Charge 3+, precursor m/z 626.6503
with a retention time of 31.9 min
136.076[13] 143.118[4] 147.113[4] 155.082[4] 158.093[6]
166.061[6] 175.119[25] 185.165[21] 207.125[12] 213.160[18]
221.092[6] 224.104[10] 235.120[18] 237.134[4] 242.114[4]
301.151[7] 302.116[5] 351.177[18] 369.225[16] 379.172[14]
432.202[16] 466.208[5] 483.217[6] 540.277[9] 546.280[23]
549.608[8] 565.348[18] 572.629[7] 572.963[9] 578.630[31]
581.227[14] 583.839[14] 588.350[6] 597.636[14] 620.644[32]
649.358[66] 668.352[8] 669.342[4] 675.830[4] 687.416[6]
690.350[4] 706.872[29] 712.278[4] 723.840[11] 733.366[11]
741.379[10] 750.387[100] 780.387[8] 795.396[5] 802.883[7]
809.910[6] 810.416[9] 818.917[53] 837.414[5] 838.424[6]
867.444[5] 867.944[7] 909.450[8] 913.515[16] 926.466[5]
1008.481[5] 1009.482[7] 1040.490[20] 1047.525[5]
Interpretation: SGPHSDMPRPEVSLGGVR
Reliability: confident, 99%
Calculated monoisotopic mass: 1876.9214 Da
Explained intensity: 67%
Source protein: DNA-binding response regulator (basR_6, A0A081V8M4)
Residues: 119-136
Order not fixed by the main ion series: P8-R9, P10-E11, S13-G16
Labelled peaks: {"int. GP": 155.082, "y1-17": 158.093, "y1": 175.119, "int. PH-28": 207.125, "b3-18": 224.104, "int. PH": 235.120, "b3": 242.114, "a4": 351.177, "b4": 379.172, "b5": 466.208, "b9^2+": 483.217, "y15^3+": 546.280, "y16^3+": 578.630, "b6": 581.227, "y11^2+": 583.839, "y6": 588.350, "y17^3+": 597.636, "precursor-18^3+": 620.644, "y12^2+": 649.358, "y7": 687.416, "y13^2+": 706.872, "b7": 712.278, "y14-18^2+": 741.379, "y14^2+": 750.387, "b16^2+": 802.883, "y15-18^2+": 809.910, "y15-17^2+": 810.416, "y15^2+": 818.917, "y16^2+": 867.444, "y16^2+ isotope": 867.944, "y9": 913.515}

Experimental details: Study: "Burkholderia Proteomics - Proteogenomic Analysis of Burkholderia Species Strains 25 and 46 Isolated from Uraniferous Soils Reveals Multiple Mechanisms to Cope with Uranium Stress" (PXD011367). Source species: Burkholderia sp. H5.7(2011). Sample details: strain: SRS-46; genome: SAMN08567954; material: cells; treatment: uranyl nitrate; dose: 1000 µM uranium; time: 1 day; medium: 4 M medium with 0.04% yeast extract. The proteins had been digested by trypsin. Spectra were acquired on Q Exactive.